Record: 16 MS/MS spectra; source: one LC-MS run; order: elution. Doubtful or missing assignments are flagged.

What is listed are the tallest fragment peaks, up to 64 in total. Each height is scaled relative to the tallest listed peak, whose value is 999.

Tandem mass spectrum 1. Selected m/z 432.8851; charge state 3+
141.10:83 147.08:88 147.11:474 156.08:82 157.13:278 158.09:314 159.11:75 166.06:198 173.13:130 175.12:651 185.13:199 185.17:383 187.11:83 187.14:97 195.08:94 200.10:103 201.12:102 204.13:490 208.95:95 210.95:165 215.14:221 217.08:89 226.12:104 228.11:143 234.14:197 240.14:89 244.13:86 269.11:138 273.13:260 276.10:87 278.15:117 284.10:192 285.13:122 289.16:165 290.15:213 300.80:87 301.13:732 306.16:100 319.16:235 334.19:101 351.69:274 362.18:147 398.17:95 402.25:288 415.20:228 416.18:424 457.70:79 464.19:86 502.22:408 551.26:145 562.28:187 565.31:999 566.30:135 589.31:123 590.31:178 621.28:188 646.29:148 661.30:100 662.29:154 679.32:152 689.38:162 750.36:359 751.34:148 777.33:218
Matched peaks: 158.09 -> y1-NH3+ | 175.12 -> y1+ | 185.17 -> a2+ | 289.16 -> y2+ | 457.70 -> y7++ | 646.29 -> y5+ | 777.33 -> y6+
Ranking:
#1 IVPAHMNDQNR at M+2 (0.65)

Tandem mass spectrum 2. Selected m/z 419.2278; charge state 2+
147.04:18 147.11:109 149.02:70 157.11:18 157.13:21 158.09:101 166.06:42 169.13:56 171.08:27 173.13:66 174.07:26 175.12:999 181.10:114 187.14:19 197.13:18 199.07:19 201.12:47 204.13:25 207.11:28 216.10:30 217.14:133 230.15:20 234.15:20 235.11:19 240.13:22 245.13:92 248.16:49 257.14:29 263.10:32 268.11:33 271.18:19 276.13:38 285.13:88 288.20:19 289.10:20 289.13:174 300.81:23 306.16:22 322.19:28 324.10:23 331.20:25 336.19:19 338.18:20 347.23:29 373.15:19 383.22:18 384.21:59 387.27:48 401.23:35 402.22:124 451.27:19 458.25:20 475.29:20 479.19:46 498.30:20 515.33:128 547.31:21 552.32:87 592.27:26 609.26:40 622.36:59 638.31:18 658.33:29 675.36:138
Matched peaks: 147.11 -> y1+ | 199.07 -> b2-NH3+ | 216.10 -> b2+ | 230.15 -> y2-H2O+ | 248.16 -> y2+ | 347.23 -> y3+ | 458.25 -> y4-NH3+ | 475.29 -> y4+ | 622.36 -> y5+
Ranking:
#1 TNFQVTK (0.80)

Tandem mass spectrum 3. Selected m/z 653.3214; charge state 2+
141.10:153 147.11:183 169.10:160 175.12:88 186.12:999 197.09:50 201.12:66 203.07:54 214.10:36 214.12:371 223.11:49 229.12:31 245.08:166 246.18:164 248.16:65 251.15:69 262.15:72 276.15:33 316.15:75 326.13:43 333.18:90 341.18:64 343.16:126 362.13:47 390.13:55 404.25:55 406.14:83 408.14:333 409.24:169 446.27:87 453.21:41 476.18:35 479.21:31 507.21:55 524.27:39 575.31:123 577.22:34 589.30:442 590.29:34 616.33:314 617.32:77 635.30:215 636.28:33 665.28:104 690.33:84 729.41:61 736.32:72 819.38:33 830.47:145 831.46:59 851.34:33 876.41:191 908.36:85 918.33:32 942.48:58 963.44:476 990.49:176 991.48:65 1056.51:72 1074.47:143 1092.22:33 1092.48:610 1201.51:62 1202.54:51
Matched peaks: 147.11 -> y1+ | 203.07 -> b2+ | 276.15 -> y2+ | 316.15 -> b3+ | 404.25 -> y3+ | 476.18 -> b4+ | 577.22 -> b5+ | 616.33 -> y5+ | 729.41 -> y6+ | 830.47 -> y7+ | 990.49 -> y8+
Ranking:
#1 SDIC(cam)TLPDKEK (0.90)
Formula: C54H92N14O21S
Protein: Albumin (Alb, P02770)
Species: Rattus norvegicus
Cleavage: one end was not made by the enzyme

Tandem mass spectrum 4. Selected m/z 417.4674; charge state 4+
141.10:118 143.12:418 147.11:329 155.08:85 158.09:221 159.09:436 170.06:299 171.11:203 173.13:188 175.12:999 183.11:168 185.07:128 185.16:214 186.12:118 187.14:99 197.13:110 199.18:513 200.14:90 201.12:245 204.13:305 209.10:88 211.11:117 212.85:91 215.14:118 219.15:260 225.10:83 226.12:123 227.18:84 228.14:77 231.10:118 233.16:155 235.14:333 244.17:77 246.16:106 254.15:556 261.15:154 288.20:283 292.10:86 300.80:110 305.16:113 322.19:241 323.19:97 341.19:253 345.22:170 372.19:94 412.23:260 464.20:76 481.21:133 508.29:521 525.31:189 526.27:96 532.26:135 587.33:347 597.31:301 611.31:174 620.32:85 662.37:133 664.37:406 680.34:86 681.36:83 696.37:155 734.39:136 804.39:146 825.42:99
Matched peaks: 147.11 -> y1+ | 186.12 -> y2-H2O+ | 199.18 -> a2+ | 204.13 -> y2+ | 227.18 -> b2+ | 322.19 -> internal HLA | 341.19 -> y3+ | 412.23 -> y4+ | 464.20 -> internal HYY | 508.29 -> y5-NH3+ | 525.31 -> y5+ | 662.37 -> y6+
Ranking:
#1 LLNNSHYYHLAHGK (0.99)
Formula: C76H111N23O20
Protein: Dihydrolipoyl dehydrogenase, mitochondrial (Dld, Q6P6R2)
Species: Rattus norvegicus
Cleavage: one end was not made by the enzyme

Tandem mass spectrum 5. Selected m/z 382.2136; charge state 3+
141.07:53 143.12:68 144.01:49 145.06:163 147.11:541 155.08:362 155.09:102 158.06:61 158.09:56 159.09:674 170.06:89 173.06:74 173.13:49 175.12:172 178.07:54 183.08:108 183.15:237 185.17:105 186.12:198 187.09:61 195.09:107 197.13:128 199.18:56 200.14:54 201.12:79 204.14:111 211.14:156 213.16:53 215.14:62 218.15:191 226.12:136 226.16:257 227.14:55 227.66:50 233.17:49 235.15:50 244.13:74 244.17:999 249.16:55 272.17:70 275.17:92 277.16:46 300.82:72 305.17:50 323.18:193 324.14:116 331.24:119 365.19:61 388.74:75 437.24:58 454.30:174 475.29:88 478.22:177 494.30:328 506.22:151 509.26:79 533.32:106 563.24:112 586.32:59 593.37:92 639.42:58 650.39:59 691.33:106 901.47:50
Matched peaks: 147.11 -> y1+ | 155.08 -> a2+ | 159.09 -> Imm-W | 183.08 -> b2+ | 183.15 -> internal PL-CO | 186.12 -> internal GK | 195.09 -> internal HG | 211.14 -> internal PL | 226.16 -> y2-H2O+ | 227.14 -> y2-NH3+ | 227.66 -> y4++ | 244.17 -> y2+ | 323.18 -> internal HGK | 324.14 -> internal WH | 388.74 -> y7++ | 454.30 -> y4+ | 478.22 -> a4+ | 506.22 -> b4+ | 509.26 -> internal WHGK | 563.24 -> b5+ | 639.42 -> y6+ | 691.33 -> b6+ | 901.47 -> b8+
Ranking:
#1 (pyro)-EAWHGKPLPK (0.70)

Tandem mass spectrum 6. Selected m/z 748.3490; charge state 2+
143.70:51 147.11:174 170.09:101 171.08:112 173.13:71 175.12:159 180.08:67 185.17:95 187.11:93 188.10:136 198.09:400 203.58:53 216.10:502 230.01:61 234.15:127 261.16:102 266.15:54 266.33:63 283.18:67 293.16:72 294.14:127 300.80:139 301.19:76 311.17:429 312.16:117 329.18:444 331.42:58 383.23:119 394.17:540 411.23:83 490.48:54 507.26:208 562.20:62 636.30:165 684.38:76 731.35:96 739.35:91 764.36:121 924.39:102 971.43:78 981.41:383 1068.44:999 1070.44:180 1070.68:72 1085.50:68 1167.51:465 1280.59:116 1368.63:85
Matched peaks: 147.11 -> y1+ | 187.11 -> internal VS | 188.10 -> a2+ | 198.09 -> b2-H2O+ | 216.10 -> b2+ | 234.15 -> y2+ | 301.19 -> a3+ | 311.17 -> b3-H2O+ | 312.16 -> b3-NH3+ | 329.18 -> b3+ | 394.17 -> y3+ | 411.23 -> b4-NH3+ | 507.26 -> y4+ | 636.30 -> y5+ | 739.35 -> precursor-H2O++ | 764.36 -> y6+ | 924.39 -> y7+ | 971.43 -> b9-H2O+ | 981.41 -> y8+ | 1068.44 -> y9+ | 1085.50 -> b10-NH3+ | 1167.51 -> y10+ | 1280.59 -> y11+
Ranking:
#1 QSIVSGC(cam)QEIC(cam)SK (0.99)
Formula: C59H102N18O23S2
Protein: 3-ketoacyl-CoA thiolase, mitochondrial (Acaa2, P13437)
Species: Rattus norvegicus
Cleavage: one end was not made by the enzyme

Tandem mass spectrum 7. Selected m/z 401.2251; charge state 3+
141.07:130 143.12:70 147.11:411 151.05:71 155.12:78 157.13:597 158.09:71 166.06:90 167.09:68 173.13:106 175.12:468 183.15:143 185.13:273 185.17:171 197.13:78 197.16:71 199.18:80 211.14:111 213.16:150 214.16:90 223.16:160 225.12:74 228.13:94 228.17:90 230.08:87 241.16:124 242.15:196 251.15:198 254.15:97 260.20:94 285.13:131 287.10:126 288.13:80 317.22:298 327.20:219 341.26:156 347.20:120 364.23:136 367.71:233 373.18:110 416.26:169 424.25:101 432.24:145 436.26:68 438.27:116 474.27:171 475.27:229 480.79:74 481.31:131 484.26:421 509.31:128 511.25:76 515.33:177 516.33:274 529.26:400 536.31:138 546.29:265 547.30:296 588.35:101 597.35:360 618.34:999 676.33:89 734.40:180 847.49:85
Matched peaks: 147.11 -> y1+ | 211.14 -> b2-NH3+ | 228.17 -> b2+ | 260.20 -> y2+ | 287.10 -> internal NDG | 317.22 -> y3+ | 341.26 -> b3+ | 432.24 -> y4+ | 438.27 -> b4+ | 481.31 -> a5+ | 509.31 -> b5+ | 529.26 -> y5-NH3+ | 546.29 -> y5+ | 676.33 -> y6-NH3+
Ranking:
#1 KVIN(-nh3)AFNDGLK (0.45)
#2 KVINAFN(-nh3)DGLK (0.30)

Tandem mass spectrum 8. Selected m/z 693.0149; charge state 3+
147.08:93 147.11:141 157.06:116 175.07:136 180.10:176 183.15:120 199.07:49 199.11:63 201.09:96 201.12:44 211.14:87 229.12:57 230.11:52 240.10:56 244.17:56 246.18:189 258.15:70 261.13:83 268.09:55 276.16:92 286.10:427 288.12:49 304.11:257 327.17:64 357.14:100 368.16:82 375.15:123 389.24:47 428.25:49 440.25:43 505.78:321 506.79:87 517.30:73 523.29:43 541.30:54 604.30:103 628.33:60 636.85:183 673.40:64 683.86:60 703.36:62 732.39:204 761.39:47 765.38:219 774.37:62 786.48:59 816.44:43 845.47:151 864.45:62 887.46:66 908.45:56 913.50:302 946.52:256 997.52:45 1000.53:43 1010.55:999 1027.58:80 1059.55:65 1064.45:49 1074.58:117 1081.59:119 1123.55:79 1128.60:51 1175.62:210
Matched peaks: 147.11 -> y1+ | 258.15 -> y2-H2O+ | 276.16 -> y2+ | 288.12 -> internal DAT | 327.17 -> internal PTQ | 389.24 -> y3+ | 440.25 -> internal LPTQ | 517.30 -> y5+ | 541.30 -> internal PTQTI | 628.33 -> y6-NH3+ | 636.85 -> y12++ | 732.39 -> y7+ | 845.47 -> y8+ | 946.52 -> y9+ | 1074.58 -> y10+ | 1175.62 -> y11+
Ranking:
#1 SGDATLM(ox)LPTQTISQGAIEK (0.90)
Formula: C87H149N23O33S
Protein: Carbamoyl-phosphate synthase [ammonia], mitochondrial (Cps1, P07756)
Species: Rattus norvegicus
Cleavage: one end was not made by the enzyme

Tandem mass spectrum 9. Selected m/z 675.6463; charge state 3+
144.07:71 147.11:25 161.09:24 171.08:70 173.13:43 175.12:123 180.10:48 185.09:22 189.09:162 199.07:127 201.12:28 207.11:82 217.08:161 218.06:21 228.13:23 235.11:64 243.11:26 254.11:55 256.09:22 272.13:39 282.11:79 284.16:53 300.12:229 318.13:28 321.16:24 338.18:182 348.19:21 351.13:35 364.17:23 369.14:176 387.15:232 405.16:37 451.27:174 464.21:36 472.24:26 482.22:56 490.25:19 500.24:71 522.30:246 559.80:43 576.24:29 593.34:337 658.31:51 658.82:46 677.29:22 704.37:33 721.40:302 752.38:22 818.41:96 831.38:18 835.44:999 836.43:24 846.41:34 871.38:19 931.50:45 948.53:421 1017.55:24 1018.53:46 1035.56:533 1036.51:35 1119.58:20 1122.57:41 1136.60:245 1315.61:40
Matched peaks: 147.11 -> y1+ | 207.11 -> a2+ | 235.11 -> b2+ | 348.19 -> b3+ | 364.17 -> y3+ | 576.24 -> y5+ | 658.31 -> y11++ | 677.29 -> y6+ | 831.38 -> b14++ | 871.38 -> y7+ | 1315.61 -> y11+
Ranking:
#1 AYLM(ox)SQPLAYH(cam)TPDC(cam)GK (0.40)

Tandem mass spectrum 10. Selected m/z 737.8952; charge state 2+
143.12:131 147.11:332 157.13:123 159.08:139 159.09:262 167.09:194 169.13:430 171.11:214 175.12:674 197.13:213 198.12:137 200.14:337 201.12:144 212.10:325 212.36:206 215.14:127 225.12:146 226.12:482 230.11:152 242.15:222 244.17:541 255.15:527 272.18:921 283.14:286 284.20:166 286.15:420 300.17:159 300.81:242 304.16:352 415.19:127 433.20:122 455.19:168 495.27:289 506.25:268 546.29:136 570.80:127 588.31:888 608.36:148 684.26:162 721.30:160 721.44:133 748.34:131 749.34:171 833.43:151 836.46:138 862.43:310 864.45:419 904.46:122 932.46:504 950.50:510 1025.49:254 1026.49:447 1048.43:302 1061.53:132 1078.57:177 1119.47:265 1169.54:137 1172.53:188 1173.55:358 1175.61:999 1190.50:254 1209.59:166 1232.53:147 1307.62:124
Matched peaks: 147.11 -> y1+ | 159.09 -> Imm-W | 244.17 -> y2+ | 272.18 -> a2+ | 284.20 -> internal LLG | 300.17 -> b2+ | 455.19 -> internal PQND | 495.27 -> y4+ | 588.31 -> y10++ | 608.36 -> y5+ | 721.44 -> y6+ | 836.46 -> y7+ | 950.50 -> y8+ | 1061.53 -> y9-NH3+ | 1078.57 -> y9+ | 1175.61 -> y10+
Ranking:
#1 WLPQNDLLGH(cam)PK (0.30)
#2 WLPQNDILGH(cam)PK (0.30)
#3 WIPQNDLLGH(cam)PK (0.10)

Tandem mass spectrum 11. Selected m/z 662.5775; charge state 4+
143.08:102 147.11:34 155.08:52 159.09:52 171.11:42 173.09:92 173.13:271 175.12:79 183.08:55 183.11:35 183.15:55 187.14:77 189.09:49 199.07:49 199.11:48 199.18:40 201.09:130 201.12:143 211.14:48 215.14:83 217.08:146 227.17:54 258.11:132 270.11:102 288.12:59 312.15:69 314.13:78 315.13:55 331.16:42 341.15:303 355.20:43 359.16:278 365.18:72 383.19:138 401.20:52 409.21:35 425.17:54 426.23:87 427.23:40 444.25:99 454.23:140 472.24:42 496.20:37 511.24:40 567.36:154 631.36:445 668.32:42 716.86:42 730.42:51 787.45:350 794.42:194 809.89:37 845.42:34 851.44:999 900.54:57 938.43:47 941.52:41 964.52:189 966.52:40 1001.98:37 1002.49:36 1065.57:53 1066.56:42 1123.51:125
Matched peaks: 159.09 -> Imm-W | 173.09 -> a2+ | 175.12 -> y1+ | 183.08 -> b2-H2O+ | 201.09 -> b2+ | 383.19 -> b4-H2O+ | 401.20 -> b4+ | 668.32 -> y17+++ | 716.86 -> y12++ | 809.89 -> y13++ | 845.42 -> y14++ | 1001.98 -> y17++
Ranking:
#1 EALSIEPTDAWSVHTVAHIHEM(ox)R at M+2 (0.80)

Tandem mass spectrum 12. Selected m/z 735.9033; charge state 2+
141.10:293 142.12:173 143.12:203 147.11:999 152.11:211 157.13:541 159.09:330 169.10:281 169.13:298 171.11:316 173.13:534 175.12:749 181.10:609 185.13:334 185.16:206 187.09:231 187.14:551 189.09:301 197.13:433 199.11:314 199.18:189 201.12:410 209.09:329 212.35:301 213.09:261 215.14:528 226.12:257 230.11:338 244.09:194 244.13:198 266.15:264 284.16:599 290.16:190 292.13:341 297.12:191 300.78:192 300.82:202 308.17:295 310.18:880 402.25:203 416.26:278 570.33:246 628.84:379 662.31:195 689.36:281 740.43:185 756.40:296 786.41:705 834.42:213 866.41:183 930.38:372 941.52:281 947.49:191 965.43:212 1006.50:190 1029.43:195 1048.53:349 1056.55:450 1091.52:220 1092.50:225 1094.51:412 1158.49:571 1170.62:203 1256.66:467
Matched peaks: 147.11 -> y1+ | 159.09 -> Imm-W | 187.14 -> a2+ | 197.13 -> b2-H2O+ | 215.14 -> b2+ | 284.16 -> b3-H2O+ | 310.18 -> y2+ | 570.33 -> y4+ | 628.84 -> y9++ | 756.40 -> y5+ | 941.52 -> y6+ | 1048.53 -> b8+ | 1056.55 -> y7+ | 1256.66 -> y9+
Ranking:
#1 LTSIDK(cam)WFLYK (0.75)

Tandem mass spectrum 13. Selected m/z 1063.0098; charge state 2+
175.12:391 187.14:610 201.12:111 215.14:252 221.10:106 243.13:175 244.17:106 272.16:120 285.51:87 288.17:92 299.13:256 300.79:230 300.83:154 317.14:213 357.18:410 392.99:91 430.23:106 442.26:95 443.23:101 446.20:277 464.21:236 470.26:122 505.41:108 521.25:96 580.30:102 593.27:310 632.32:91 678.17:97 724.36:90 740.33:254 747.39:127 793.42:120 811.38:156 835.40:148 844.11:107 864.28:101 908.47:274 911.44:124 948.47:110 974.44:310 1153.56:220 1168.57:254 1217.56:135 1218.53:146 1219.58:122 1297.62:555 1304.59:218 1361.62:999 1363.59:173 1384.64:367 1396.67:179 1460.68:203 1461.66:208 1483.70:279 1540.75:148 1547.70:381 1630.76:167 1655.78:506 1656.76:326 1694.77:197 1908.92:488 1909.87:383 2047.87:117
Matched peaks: 175.12 -> y1+ | 201.12 -> b2+ | 317.14 -> internal SGTA | 430.23 -> b5+ | 593.27 -> y5+ | 740.33 -> y6+ | 811.38 -> y7+ | 974.44 -> y8+ | 1153.56 -> y11-CH4SO+ | 1217.56 -> y11+ | 1297.62 -> y13-CH4SO+ | 1304.59 -> y12+ | 1361.62 -> y13+ | 1460.68 -> y14+ | 1547.70 -> y15+ | 1694.77 -> y16+
Ranking:
#1 ISGTAFSVGSGSVYAFGVM(ox)DR at M+1 (0.99)
Formula: C93H142N24O31S
Protein: Proteasome subunit beta type-5 (Psmb5, P28075)
Species: Rattus norvegicus

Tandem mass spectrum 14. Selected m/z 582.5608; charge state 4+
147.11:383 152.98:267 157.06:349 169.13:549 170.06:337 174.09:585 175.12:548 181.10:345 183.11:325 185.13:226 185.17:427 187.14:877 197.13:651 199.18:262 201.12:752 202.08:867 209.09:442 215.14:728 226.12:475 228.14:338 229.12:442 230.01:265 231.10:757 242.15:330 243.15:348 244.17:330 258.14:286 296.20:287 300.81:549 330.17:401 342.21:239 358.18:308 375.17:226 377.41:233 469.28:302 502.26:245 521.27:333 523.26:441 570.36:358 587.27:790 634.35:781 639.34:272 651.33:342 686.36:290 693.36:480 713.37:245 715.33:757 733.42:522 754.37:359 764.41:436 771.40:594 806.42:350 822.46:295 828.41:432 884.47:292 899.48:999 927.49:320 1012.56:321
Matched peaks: 174.09 -> a2+ | 175.12 -> y1+ | 202.08 -> b2+ | 330.17 -> internal TEV | 342.21 -> internal VNK | 587.27 -> y4+ | 639.34 -> b6-NH3+ | 651.33 -> y5-CH4SO+ | 686.36 -> y11++ | 713.37 -> y12-NH3++ | 715.33 -> y5+ | 754.37 -> b7-NH3+ | 764.41 -> y6-CH4SO+ | 771.40 -> b7+ | 828.41 -> y6+ | 884.47 -> b8+ | 927.49 -> y7+
Ranking:
#1 NSVNKLDLATLTEVLQHQM(ox)R at M+1 (0.85)
Formula: C98H168N30O33S
Protein: Arylamine N-acetyltransferase 1 (Nat1, P50297)
Species: Rattus norvegicus

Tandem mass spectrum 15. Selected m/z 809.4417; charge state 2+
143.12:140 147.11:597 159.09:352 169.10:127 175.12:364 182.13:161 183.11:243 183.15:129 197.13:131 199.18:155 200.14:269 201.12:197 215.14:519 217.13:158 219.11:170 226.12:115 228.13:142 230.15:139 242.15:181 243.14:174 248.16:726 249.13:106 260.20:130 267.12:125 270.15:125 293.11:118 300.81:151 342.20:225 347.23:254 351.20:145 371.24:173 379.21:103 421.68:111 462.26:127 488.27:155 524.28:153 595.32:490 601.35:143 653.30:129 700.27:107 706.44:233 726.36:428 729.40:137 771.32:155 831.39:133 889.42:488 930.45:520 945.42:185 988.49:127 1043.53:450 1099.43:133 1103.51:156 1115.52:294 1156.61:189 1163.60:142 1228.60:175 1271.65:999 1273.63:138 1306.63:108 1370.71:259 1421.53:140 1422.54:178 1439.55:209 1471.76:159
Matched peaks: 147.11 -> y1+ | 230.15 -> y2-H2O+ | 248.16 -> y2+ | 342.20 -> internal ILD | 347.23 -> y3+ | 462.26 -> y4+ | 831.39 -> b7+ | 930.45 -> b8+ | 1043.53 -> b9+ | 1156.61 -> b10+ | 1271.65 -> b11+ | 1370.71 -> b12+ | 1471.76 -> b13+
Ranking:
#1 TS(fo)DRLETVILDVTK (0.35)
#2 TSDRLET(fo)VILDVTK (0.20)
#3 T(fo)SDRLETVILDVTK (0.20)
#4 (fo)-TSDRLETVILDVTK (0.15)

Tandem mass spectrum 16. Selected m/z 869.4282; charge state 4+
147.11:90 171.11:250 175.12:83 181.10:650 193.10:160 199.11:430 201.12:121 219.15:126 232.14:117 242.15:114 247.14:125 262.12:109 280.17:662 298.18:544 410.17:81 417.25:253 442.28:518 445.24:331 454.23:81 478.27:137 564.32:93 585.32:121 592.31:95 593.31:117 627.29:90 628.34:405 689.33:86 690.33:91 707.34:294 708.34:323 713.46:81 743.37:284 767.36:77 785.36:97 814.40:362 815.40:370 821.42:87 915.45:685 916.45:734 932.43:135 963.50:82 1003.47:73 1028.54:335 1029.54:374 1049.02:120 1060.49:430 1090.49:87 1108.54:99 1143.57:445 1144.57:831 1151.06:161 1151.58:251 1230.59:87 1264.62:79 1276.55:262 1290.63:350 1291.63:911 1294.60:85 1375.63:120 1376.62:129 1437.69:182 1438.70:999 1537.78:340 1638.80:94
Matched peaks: 147.11 -> y1+ | 627.29 -> b6+ | 689.33 -> b14++ | 713.46 -> y7+ | 767.36 -> b8-H2O+ | 785.36 -> b8+ | 932.43 -> b9+ | 963.50 -> y18++ | 1003.47 -> b10+ | 1049.02 -> y20++ | 1060.49 -> b11+ | 1151.06 -> y22++ | 1230.59 -> b13+
Ranking:
#1 SSMHLASAFAGIGFGNAGVHLC(cam)HGMSYPISGLVK at M+1 (0.90)
Formula: C154H237N43O43S3
Protein: Hydroxyacid-oxoacid transhydrogenase, mitochondrial (Adhfe1, Q4QQW3)
Species: Rattus norvegicus

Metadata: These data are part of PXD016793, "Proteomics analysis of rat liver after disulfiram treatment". The sample comes from Rattus norvegicus. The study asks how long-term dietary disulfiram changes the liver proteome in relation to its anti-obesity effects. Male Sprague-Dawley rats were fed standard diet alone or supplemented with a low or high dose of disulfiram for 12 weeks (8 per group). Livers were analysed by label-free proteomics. Sample conditions: strain: Sprague-Dawley; material: liver; treatment: none (standard diet alone); dose: 0 mg/kg body weight; medium: standard diet; time: 12 weeks. For digestion, trypsin was used. Instrument = Q Exactive; fragmentation = HCD.